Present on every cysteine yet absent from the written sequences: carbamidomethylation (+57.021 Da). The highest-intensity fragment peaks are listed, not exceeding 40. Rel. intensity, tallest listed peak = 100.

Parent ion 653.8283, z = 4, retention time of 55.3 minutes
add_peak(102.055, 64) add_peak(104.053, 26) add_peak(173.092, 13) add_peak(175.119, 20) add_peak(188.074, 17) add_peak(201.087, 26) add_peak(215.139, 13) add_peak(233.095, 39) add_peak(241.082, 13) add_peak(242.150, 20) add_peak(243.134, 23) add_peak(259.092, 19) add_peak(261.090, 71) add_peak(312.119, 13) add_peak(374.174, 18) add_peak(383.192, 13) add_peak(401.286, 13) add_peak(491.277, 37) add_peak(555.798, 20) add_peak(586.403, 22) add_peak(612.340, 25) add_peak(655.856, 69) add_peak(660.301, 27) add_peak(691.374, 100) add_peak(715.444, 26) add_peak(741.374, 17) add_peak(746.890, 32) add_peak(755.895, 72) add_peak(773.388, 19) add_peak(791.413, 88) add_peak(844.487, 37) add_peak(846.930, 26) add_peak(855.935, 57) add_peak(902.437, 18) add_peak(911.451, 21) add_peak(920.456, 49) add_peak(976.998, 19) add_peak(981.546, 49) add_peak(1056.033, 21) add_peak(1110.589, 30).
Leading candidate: MELQSALEEAEASLEHEEGKILR (prob. 0.99)
Intensity explained: 94%
Cleavages seen: 18 of 22
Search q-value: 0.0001
Source protein: Myosin-7 (MYH7, P12883)
Location: 1538-1560
Protein's organism: Homo sapiens
Order not fixed by the main ion series: M1-E2, S5-A6, G19-K20
Peak labels:
add_peak(102.055, 64) [immonium E] add_peak(104.053, 26) [immonium M] add_peak(173.092, 13) [internal-EA-CO] add_peak(175.119, 20) [y1] add_peak(188.074, 17) [?] add_peak(201.087, 26) [internal-EA] add_peak(215.139, 13) [internal-EL-CO] add_peak(233.095, 39) [a2] add_peak(241.082, 13) [internal-EE-H2O] add_peak(242.150, 20) [internal-LQ] add_peak(243.134, 23) [internal-EL] add_peak(259.092, 19) [internal-EE] add_peak(261.090, 71) [b2] add_peak(312.119, 13) [?] add_peak(374.174, 18) [b3] add_peak(383.192, 13) [?] add_peak(401.286, 13) [y3] add_peak(491.277, 37) [y8++] add_peak(555.798, 20) [y9++] add_peak(586.403, 22) [y5] add_peak(612.340, 25) [y10++] add_peak(655.856, 69) [y11++] add_peak(660.301, 27) [b6] add_peak(691.374, 100) [y12++] add_peak(715.444, 26) [y6] add_peak(741.374, 17) [?] add_peak(746.890, 32) [y13-H2O++] add_peak(755.895, 72) [y13++] add_peak(773.388, 19) [b7] add_peak(791.413, 88) [y14++] add_peak(844.487, 37) [y7] add_peak(846.930, 26) [y15-H2O++] add_peak(855.935, 57) [y15++] add_peak(902.437, 18) [?] add_peak(911.451, 21) [y16-H2O++] add_peak(920.456, 49) [y16++] add_peak(976.998, 19) [y17++] add_peak(981.546, 49) [y8] add_peak(1056.033, 21) [y19++] add_peak(1110.589, 30) [y9].

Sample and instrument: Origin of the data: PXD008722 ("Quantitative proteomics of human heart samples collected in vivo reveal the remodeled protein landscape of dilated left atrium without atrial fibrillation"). Organism of origin: Homo sapiens. Recorded for this sample: material: right atrium biopsy; clinical group: mitral valve regurgitation; fraction: 5. Protein digestion was performed with trypsin. Instrument: Q Exactive (fragmentation by HCD).